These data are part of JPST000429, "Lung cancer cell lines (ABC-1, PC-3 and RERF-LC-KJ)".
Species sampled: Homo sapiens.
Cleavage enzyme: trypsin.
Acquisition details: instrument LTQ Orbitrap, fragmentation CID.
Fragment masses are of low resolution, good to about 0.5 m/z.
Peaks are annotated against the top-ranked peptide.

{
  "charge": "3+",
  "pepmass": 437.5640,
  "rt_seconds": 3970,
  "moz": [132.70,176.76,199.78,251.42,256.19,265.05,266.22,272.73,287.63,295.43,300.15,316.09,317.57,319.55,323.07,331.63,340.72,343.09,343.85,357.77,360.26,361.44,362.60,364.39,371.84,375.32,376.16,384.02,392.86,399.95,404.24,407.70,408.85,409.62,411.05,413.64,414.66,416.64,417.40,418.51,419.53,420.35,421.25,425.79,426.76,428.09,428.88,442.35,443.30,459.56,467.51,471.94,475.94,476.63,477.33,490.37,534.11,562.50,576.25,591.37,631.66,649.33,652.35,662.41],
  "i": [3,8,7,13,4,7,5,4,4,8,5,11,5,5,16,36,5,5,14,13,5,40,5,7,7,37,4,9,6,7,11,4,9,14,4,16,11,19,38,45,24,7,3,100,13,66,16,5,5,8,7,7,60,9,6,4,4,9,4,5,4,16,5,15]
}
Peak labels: 361.44 = y(2), 662.41 = y(4), 375.32 = y(5)++, 425.79 = y(6)++, 251.42 = b(2), 364.39 = b(3), 562.50 = b(5), 649.33 = b(6), 418.51 = b(7)++, 475.94 = b(8)++, 362.60 = y(2) isotope
Candidate: LHLPTSWDWR [almost certain, 99%]
Modified residues: none; Formula: C62H87N17O15; Monoisotopic mass: 1309.6568 Da; Matched intensity: 40%; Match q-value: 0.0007; Observed mass: 1309.670 Da; Peptide ends: one end was not made by the enzyme